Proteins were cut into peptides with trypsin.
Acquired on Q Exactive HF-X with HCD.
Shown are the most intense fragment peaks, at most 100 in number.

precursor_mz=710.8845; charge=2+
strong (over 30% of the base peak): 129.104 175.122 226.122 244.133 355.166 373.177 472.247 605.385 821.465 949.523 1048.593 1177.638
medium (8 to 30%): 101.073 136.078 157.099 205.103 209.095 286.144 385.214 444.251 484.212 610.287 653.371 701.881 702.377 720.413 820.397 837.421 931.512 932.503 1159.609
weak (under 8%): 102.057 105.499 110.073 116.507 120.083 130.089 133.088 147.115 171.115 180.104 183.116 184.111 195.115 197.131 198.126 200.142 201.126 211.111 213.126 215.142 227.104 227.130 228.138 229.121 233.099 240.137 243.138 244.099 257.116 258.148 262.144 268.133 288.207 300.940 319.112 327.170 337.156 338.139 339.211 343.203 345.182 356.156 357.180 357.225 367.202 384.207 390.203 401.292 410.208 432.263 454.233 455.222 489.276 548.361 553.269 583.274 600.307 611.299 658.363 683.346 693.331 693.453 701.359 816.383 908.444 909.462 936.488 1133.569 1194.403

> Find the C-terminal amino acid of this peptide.
Arginine, written R.

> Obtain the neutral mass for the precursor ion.
The m/z less the proton mass (1.00728), all multiplied by 2, is 1419.754 Da.

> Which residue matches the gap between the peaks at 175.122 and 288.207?
The step is 113.085; leucine or isoleucine (L/I) has residue mass 113.084 and matches it.

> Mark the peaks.
175.122 is y1, 288.207 is y2, 401.292 is y3, 548.361 is y4, 605.385 is y5, 720.413 is y6, 821.465 is y7, 949.523 is y8, 1048.593 is y9, 1177.638 is y10, 653.371 is y11++, 244.133 is b2, 373.177 is b3, 472.247 is b4, 600.307 is b5, 701.359 is b6, 816.383 is b7, 1133.569 is b10, 931.512 is y8-H2O, 932.503 is y8-NH3, 226.122 is b2-H2O, 227.104 is b2-NH3, 355.166 is b3-H2O, 454.233 is b4-H2O, 455.222 is b4-NH3, 683.346 is b6-H2O, 345.182 is a3, 444.251 is a4, 701.881 is precursor-H2O++, 702.377 is precursor-NH3++, 200.142 is int(VQ-CO), 201.126 is int(EV-CO), 211.111 is int(EV-H2O), 228.138 is int(VQ), 229.121 is int(EV), 240.137 is int(KE-H2O), 258.148 is int(KE), 357.180 is int(EVQ), 101.073 is imm(Q), 102.057 is imm(E), 120.083 is imm(F)

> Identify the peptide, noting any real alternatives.
DKEVQTDGFLIR
Probability correct: 0.99

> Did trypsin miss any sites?
1 in total, after K2.